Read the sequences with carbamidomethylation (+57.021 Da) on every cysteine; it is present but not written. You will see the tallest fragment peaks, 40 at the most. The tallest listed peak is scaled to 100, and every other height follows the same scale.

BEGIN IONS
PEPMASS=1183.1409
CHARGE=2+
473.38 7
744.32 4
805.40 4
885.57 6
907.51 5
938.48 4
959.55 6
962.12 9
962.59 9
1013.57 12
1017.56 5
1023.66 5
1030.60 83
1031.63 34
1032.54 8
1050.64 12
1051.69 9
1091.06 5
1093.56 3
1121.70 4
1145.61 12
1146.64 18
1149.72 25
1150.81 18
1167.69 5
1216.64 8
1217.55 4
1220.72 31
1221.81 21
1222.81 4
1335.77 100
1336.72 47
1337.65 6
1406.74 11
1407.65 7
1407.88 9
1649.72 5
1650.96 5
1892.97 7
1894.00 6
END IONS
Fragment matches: [(473.38, "y4"), (959.55, "y10"), (1030.60, "y11 +A"), (1145.61, "y12 +N[Deamidated]"), (1216.64, "y13 +A"), (962.12, "y19++"), (1091.06, "y21++ +EE"), (1050.64, "b9"), (1149.72, "b10 +V"), (1220.72, "b11 +A"), (1335.77, "b12 +N[Deamidated]"), (1406.74, "b13 +A"), (1892.97, "b19"), (885.57, "y9-NH3"), (1013.57, "y11-NH3"), (1017.56, "y20-H2O++"), (1121.70, "a10"), (1031.63, "y11 M+1"), (1051.69, "b9 M+1"), (1150.81, "b10 M+1"), (1217.55, "y13 M+1"), (1221.81, "b11 M+1"), (1336.72, "b12 M+1"), (1407.65, "b13 M+1"), (1894.00, "b19 M+1")]
Interpretation: AIEEPLRQIVAN[Deamidated]AGGEGSVVLNK [0.90]
Mass error: +1.0 ppm
Intensity explained: 84%
Backbone bonds with an ion: 8 of 22
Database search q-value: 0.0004
Protein match: Chaperonin GroEL (groEL, A0A1E7YW66)
Precursor neutral mass: 2364.267 Da
Order not fixed by the main ion series: A1-I2, P5-I9, G14-V19, V20-K23

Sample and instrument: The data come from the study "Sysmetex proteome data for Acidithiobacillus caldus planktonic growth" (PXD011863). Sampled organism(s): Acidithiobacillus caldus. Conditions of this sample: material: planktonic cells. Proteins were proteolysed with trypsin. MS instrument: LTQ Orbitrap Elite. Expect fragment mass errors of up to 0.5 m/z.